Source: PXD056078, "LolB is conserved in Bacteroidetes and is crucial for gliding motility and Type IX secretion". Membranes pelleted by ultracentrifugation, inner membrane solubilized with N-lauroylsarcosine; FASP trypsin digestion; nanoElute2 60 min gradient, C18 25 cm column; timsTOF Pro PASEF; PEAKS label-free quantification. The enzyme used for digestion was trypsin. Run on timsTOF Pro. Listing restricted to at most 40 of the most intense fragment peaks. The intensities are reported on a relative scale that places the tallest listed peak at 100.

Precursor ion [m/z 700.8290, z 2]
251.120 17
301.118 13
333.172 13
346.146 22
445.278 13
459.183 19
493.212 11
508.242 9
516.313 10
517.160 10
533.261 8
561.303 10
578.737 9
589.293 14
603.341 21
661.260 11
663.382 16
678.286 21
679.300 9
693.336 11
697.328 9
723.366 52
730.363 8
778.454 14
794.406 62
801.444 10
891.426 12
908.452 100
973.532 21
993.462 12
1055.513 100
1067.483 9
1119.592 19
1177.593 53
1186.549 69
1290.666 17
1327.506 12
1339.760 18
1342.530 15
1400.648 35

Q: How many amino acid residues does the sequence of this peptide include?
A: It has 12 residues.

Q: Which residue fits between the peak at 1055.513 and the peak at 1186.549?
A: They sit 131.036 apart, and that matches methionine (M) (residue mass 131.040).

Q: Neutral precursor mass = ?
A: With 1.00728 as the proton mass, (m/z − 1.00728) × 2 = 1399.643 Da.

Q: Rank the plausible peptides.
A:
  N[Deamidated]VMFNAYDIANK (confidence 0.95)

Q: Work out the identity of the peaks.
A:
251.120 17 unknown
301.118 13 unknown
333.172 13 unknown
346.146 22 b(3)
445.278 13 y(4)
459.183 19 unknown
493.212 11 b(4)
508.242 9 unknown
516.313 10 unknown
517.160 10 unknown
533.261 8 unknown
561.303 10 unknown
578.737 9 unknown
589.293 14 unknown
603.341 21 unknown
661.260 11 b(6)-NH3
663.382 16 unknown
678.286 21 b(6)
679.300 9 unknown
693.336 11 unknown
697.328 9 unknown
723.366 52 y(6)
730.363 8 unknown
778.454 14 unknown
794.406 62 y(7)
801.444 10 unknown
891.426 12 y(8)-NH3
908.452 100 y(8)
973.532 21 unknown
993.462 12 unknown
1055.513 100 y(9)
1067.483 9 unknown
1119.592 19 unknown
1177.593 53 unknown
1186.549 69 y(10)
1290.666 17 unknown
1327.506 12 unknown
1339.760 18 unknown
1342.530 15 unknown
1400.648 35 precursor

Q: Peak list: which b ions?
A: b3, b4 and b6.

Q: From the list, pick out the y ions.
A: y4, y6, y7, y8, y9 and y10.